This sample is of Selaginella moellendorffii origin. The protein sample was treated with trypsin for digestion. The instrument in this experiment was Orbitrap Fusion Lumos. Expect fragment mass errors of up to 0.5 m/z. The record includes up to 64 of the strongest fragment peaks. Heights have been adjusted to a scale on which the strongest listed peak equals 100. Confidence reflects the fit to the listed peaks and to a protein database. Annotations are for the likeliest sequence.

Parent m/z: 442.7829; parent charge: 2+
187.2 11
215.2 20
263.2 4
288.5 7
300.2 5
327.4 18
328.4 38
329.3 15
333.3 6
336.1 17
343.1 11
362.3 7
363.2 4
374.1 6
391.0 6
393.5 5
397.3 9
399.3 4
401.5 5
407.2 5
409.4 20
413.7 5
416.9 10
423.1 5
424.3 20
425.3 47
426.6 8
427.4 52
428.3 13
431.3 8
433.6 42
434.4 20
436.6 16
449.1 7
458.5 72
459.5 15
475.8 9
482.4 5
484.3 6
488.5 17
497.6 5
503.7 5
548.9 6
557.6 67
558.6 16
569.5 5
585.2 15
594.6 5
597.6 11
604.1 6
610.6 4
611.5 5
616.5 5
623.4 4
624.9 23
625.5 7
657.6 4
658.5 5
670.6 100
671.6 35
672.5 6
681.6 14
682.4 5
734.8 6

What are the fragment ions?
288.5 (y2), 401.5 (y3), 458.5 (y4), 557.6 (y5), 670.6 (y6), 336.1 (y6++), 215.2 (b2), 328.4 (b3), 427.4 (b4), 484.3 (b5), 597.6 (b6), 409.4 (b4-H2O), 187.2 (a2), 569.5 (a6), 433.6 (prec-H2O++), 428.3 (b4 13C), 459.5 (y4 13C), 558.6 (y5 13C), 671.6 (y6 13C)

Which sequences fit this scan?
DVLVGLLR, probability 0.95

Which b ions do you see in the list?
b2, b3, b4, b5 and b6.

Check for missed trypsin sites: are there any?
No site was missed.